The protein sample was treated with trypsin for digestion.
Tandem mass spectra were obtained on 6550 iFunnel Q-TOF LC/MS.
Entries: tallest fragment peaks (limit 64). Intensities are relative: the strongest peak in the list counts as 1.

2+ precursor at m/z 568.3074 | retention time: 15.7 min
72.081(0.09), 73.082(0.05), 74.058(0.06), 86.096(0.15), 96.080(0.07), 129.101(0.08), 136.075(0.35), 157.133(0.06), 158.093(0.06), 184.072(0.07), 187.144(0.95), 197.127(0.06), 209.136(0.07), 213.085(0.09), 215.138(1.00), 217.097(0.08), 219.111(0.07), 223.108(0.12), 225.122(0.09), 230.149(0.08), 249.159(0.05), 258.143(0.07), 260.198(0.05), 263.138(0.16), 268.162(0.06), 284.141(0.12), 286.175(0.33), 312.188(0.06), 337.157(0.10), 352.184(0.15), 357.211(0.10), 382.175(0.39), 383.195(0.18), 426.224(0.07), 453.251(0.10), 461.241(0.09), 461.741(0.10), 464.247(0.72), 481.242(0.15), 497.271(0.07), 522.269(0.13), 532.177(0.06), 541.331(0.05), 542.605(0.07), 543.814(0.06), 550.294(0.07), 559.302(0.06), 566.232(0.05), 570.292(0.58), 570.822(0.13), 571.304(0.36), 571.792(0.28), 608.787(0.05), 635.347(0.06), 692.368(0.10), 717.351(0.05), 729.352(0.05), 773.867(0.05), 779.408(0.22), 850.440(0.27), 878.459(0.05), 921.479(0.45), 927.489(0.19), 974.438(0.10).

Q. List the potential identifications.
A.
* TLAASGINNFK (confident)

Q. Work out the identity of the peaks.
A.
m/z 86.096: Imm-L/I
m/z 129.101: y1-18
m/z 187.144: a2
m/z 197.127: b2-18
m/z 215.138: b2
m/z 258.143: internal-SGI
m/z 268.162: b3-18
m/z 286.175: b3
m/z 357.211: b4
m/z 461.241: y9^2
m/z 461.741: y9^2+i
m/z 522.269: y4
m/z 559.302: prec-18^2
m/z 635.347: y5
m/z 692.368: y6
m/z 779.408: y7
m/z 850.440: y8
m/z 921.479: y9

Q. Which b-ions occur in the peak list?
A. b2, b3 and b4.